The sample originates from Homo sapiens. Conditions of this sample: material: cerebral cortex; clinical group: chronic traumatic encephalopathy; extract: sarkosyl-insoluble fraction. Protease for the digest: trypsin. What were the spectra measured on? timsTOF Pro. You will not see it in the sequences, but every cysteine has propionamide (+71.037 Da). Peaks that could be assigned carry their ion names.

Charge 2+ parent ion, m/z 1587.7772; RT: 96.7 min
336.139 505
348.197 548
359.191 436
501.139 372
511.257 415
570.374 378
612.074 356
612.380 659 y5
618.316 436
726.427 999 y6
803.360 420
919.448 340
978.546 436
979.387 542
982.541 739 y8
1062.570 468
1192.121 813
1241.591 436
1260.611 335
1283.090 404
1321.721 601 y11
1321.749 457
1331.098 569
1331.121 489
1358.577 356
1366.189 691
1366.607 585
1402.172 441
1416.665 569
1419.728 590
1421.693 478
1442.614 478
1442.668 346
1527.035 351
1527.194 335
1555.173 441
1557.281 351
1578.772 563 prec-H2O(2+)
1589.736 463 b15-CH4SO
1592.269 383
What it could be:
  LDLDNSGSLSVEEFM(ox)SLPELQQNPLVQR (60%)